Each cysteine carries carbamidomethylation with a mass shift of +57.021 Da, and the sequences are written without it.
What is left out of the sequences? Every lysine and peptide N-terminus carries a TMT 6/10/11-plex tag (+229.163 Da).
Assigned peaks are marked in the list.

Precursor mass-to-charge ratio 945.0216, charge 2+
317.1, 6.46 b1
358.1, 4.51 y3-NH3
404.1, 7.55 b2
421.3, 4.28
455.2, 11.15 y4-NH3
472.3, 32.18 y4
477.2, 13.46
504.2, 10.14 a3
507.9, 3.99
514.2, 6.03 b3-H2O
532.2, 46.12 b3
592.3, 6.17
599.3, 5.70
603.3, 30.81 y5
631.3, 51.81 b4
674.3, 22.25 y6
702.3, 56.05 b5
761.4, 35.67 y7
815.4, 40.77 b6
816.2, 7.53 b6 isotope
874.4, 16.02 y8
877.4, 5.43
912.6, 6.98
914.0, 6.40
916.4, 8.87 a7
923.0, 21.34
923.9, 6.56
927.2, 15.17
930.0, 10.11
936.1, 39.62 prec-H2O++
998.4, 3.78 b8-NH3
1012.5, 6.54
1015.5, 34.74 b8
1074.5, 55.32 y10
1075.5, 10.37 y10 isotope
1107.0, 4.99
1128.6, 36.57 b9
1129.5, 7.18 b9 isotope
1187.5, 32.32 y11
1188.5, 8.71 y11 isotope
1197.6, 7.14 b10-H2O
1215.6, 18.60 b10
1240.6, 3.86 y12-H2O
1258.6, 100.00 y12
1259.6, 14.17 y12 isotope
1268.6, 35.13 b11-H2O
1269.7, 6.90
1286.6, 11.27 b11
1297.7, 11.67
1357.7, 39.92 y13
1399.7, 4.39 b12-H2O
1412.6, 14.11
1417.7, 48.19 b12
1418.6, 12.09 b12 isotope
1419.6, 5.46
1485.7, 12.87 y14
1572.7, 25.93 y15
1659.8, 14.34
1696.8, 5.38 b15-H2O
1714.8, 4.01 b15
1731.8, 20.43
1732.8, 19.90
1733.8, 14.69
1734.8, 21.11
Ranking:
1. SSQVAIEALSAMPTVR	99%
PTMs: only the fixed ones; Formula: C78[13C]4H142N21[15N]O26S; Calculated mass: 1888.0291 Da; Mass error: -0.2 ppm; Backbone bonds with an ion: 12 of 15; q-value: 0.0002; Protein match: Antigen peptide transporter 1 (TAP1, Q03518); Protein positions: 363-378; Precursor neutral mass: 1888.029 Da

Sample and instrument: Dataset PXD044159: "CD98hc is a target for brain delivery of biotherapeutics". Sample from Homo sapiens. The digesting enzyme was trypsin. MS/MS on Orbitrap Fusion, fragmentation by CID. Expect fragment mass errors of up to 0.5 m/z.